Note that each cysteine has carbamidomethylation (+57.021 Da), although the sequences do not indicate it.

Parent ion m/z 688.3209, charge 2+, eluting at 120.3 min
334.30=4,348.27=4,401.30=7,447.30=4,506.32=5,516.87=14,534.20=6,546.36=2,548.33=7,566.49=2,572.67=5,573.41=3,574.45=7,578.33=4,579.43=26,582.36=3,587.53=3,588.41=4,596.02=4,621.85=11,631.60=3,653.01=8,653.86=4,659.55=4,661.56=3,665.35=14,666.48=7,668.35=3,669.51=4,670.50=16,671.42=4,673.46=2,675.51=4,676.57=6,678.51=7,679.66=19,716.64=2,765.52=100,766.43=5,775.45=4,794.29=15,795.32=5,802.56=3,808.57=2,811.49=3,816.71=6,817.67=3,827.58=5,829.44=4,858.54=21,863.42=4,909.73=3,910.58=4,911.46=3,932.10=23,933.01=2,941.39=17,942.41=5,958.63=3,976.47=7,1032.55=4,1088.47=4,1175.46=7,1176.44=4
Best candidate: LSSFFESMNWK
Conf.: almost certain, 99%
PTMs: none
Elemental formula: C64H90N14O18S
Mass error: -0.4 ppm
Intensity explained: 23%
Backbone bonds with an ion: 7 of 10
From protein: NadR/Ttd14 AAA domain-containing protein (A0A8W8MP86)
Position in protein: 32-42
Species: Magallana gigas
Precursor neutral mass: 1374.627 Da
Peak assignments: 447.30 = y3, 578.33 = y4, 665.35 = y5, 794.29 = y6, 941.39 = y7, 1088.47 = y8, 1175.46 = y9, 582.36 = b5, 579.43 = y9-H2O 2+, 666.48 = y5 13C, 795.32 = y6 13C, 942.41 = y7 13C, 1176.44 = y9 13C

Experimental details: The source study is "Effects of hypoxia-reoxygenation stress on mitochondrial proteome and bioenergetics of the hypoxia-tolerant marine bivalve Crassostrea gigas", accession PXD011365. Species of origin: Magallana gigas. The protein sample was treated with trypsin for digestion. Ions fragmented via CID. Fragment masses are of low resolution, good to about 0.5 m/z.